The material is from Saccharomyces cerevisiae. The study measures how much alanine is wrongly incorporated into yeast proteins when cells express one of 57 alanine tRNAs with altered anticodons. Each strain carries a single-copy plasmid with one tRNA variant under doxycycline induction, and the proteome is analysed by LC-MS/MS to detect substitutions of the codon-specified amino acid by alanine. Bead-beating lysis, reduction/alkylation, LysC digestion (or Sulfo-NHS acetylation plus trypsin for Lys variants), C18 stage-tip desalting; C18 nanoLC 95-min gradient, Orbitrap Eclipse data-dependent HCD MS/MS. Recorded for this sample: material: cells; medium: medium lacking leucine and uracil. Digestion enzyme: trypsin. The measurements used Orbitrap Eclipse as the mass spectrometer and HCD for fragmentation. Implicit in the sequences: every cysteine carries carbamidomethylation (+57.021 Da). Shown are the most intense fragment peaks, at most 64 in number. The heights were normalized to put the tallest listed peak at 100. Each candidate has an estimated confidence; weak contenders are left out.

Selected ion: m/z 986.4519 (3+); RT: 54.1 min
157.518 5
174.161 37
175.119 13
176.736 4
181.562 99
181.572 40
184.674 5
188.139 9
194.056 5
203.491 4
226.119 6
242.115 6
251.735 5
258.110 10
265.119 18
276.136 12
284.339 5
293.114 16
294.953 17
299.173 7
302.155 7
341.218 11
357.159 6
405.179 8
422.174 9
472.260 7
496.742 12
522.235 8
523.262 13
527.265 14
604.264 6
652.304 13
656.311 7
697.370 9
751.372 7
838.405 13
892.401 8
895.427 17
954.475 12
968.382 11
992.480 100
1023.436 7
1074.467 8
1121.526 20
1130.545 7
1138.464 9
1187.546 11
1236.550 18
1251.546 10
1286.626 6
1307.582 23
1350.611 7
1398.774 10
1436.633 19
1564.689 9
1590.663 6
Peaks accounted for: y1 = 175.119; y4 = 523.262; y5 = 652.304; y6 = 751.372; y7 = 838.405; y8 = 895.427; y9 = 992.480; y9²⁺ = 496.742; y10 = 1121.526; y11 = 1236.550; y12 = 1307.582; y13 = 1436.633; y14 = 1564.689; b2 = 293.114; b3-H2O = 422.174; b16-NH3²⁺ = 1023.436; a2 = 265.119; internal PQ = 226.119; internal PGS = 242.115; internal QE = 258.110; internal FQ = 276.136; internal K(ac)Q = 299.173; internal MK(ac) = 302.155; internal K(ac)K(ac) = 341.218; internal PQM = 357.159; internal FQE = 405.179; internal MK(ac)K(ac) = 472.260; internal PQMK(ac) = 527.265; internal PQMK(ac)K(ac) = 697.370
Proposed peptide: EYFQEPQMK(ac)K(ac)QEADEPGSVEYNAR, 0.85
PTMs: acetylation on K9 and acetylation on K10
Mass error: +5.2 ppm
Bonds covered: 13 of 23
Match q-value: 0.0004
Neutral mass: 2956.334 Da